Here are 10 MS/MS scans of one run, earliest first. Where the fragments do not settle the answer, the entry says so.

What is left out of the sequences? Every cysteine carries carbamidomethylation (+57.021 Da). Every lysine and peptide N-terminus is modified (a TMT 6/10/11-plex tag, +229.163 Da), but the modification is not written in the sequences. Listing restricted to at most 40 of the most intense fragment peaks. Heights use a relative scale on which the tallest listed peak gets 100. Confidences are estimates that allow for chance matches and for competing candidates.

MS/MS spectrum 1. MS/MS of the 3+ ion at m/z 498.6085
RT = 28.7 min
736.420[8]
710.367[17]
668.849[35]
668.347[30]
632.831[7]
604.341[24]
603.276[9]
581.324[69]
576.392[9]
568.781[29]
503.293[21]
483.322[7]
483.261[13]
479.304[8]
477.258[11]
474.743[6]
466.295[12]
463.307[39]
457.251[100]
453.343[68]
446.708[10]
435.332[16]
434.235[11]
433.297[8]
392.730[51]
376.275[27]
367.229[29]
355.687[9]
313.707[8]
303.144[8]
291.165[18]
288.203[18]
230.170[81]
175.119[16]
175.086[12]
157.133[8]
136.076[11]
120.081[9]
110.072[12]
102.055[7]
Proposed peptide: unknown

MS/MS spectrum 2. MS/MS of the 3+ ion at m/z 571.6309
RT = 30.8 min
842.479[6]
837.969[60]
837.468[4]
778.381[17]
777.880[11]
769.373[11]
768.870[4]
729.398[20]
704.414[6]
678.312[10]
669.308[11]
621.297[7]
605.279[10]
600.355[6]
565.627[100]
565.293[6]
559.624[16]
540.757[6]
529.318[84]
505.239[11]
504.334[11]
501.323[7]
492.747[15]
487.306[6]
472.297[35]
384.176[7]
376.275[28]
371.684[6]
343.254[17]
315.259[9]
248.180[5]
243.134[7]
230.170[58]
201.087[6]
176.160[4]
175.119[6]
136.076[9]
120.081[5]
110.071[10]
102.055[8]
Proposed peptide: LEGAELEAEQK and a calcium ion in place of two protons (+37.947 Da), position not fixed by the fragments - 0.90
Ions assigned: precursor-18^3 = 565.627, b3 = 529.318, intact tag = 230.170, b2 = 472.297, y1 = 376.275, b5 = 729.398, b1 = 343.254, y6^2 = 492.747, y2 = 504.334, a1 = 315.259, E immonium = 102.055, y9^2 = 621.297, int(EL) = 243.134, a3 = 501.323, y2-17 = 487.306, y4 = 704.414, int(AE) = 201.087, b4 = 600.355, b6 = 842.479

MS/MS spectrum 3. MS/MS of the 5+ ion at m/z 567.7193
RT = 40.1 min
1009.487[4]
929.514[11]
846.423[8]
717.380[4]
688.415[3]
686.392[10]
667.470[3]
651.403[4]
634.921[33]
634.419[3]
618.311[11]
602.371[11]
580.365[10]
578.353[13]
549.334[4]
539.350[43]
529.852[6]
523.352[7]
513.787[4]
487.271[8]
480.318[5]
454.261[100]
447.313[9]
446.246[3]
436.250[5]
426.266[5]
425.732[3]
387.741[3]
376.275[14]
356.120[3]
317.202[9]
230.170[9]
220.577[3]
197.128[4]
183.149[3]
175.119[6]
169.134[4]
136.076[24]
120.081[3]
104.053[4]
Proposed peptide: EQMVEYLN(+0.98)GNSAPIVKPEK - 0.80; else EQMVEYLNGN(+0.98)SAPIVKPEK - 0.15
The fragments leave the site open.
Ions assigned (top candidate): y7^2 = 634.921, Y immonium = 136.076, y1 = 376.275, b3 = 618.311, y3 = 602.371, intact tag = 230.170, b5 = 846.423, b2 = 487.271, y5^2 = 529.852, y4^2 = 480.318, b4 = 717.380, b6 = 1009.487, M immonium = 104.053, int(PIVK) = 667.470

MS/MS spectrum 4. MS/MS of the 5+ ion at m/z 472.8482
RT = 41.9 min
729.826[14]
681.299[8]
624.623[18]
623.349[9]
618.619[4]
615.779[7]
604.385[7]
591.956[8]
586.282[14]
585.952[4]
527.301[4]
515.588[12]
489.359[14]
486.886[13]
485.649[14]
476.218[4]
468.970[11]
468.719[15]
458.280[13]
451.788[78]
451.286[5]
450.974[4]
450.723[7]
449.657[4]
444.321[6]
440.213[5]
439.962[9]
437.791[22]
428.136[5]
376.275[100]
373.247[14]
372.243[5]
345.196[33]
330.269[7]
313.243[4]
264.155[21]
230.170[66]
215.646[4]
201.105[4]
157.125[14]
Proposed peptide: DLSKPMDFNPDDIK plus a calcium ion in place of two protons (+37.947 Da), site not determined - 0.90
Ions assigned: y1 = 376.275, b4^2 = 451.788, intact tag = 230.170, b1 = 345.196, y2 = 489.359, y10^2 = 729.826, b2 = 458.280, b7^2 = 623.349, y9^2 = 681.299, y8^2 = 615.779, y3 = 604.385, y6-17^2 = 476.218, b3-18 = 527.301

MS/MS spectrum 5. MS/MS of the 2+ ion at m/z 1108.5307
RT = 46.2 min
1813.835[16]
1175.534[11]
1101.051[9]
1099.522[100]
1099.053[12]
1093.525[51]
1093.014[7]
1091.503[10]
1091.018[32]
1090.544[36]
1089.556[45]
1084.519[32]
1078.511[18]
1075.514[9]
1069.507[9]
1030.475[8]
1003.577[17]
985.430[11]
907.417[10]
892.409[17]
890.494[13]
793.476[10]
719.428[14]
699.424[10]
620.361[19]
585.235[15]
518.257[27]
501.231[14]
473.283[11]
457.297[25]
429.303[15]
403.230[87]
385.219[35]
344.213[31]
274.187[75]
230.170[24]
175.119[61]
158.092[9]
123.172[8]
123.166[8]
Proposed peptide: NIYVGNLPWSASEDEVR with a calcium ion in place of two protons (+37.947 Da) (unlocalised) - 0.90
Ions assigned: precursor-18^2 = 1099.522, y3 = 403.230, y2 = 274.187, y1 = 175.119, y3-18 = 385.219, b1 = 344.213, y4 = 518.257, b2 = 457.297, intact tag = 230.170, b3 = 620.361, b7 = 1003.577, b14 = 1813.835, a2 = 429.303, y4-17 = 501.231, b4 = 719.428, b6 = 890.494, y1-17 = 158.092

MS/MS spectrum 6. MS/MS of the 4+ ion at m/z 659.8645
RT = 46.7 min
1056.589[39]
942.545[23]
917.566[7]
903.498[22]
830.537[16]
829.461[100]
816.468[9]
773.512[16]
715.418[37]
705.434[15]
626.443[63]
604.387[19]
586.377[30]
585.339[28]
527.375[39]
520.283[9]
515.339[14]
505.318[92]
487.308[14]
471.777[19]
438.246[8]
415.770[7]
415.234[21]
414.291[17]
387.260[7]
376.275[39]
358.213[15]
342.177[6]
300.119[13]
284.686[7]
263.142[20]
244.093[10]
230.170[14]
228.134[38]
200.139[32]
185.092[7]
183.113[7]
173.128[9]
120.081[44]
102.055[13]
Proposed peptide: unassigned

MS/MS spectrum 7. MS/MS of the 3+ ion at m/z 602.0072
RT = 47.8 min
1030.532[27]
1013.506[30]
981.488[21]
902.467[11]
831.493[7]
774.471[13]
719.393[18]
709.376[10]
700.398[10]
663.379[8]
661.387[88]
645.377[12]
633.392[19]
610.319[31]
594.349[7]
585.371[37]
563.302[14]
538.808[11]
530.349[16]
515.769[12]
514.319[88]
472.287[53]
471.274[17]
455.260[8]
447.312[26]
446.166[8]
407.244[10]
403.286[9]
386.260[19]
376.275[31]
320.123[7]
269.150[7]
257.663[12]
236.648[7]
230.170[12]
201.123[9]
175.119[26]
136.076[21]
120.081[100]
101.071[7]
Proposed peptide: no confident match

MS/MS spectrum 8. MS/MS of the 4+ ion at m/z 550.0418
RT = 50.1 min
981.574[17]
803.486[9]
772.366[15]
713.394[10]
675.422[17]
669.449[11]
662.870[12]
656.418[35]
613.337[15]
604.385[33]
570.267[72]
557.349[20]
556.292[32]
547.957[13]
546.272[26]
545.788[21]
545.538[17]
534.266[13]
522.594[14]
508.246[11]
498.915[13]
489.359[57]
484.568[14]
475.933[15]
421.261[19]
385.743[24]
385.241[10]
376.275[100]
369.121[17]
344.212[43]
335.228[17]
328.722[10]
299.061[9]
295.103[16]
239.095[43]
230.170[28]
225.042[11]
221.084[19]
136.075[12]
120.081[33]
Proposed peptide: no confident match

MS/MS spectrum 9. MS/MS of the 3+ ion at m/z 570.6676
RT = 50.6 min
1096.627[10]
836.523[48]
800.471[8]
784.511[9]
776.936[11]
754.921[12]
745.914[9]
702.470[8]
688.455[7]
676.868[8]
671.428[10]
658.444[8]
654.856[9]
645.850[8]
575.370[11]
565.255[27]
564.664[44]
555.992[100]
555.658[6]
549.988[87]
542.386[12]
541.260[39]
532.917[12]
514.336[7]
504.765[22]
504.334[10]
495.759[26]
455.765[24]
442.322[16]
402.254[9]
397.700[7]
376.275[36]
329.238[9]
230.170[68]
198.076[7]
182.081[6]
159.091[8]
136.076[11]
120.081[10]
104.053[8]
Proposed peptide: no reliable match

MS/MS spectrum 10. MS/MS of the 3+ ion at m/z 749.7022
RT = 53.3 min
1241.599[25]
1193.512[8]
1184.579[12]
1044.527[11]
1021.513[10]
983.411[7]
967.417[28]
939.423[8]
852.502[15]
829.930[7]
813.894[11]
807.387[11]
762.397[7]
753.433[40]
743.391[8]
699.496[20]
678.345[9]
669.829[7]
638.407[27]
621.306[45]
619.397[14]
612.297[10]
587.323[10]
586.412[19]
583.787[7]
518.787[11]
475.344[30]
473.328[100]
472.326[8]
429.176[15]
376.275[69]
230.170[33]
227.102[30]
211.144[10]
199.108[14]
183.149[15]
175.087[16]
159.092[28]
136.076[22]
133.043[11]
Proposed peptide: FEDWCPEW(+15.99)VDYVK - 0.75
Ions assigned: y1 = 376.275, b3 = 621.306, y4 = 753.433, intact tag = 230.170, y2 = 475.344, int(PE) = 227.102, W immonium = 159.092, b5 = 967.417, y3 = 638.407, Y immonium = 136.076, y5 = 852.502, int(PEW(+15.99)) = 429.176, int(PE-28) = 199.108, y10^2 = 813.894, b4 = 807.387, C(cam) immonium = 133.043, y6-18^2 = 518.787, a5 = 939.423, b7 = 1193.512

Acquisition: The sample comes from Oceanidesulfovibrio marinus. Experimental condition: run type: fraction series; strain: CS1; material: cells. Proteolysis was carried out with trypsin. MS instrument: Q Exactive Plus | fragmentation: HCD.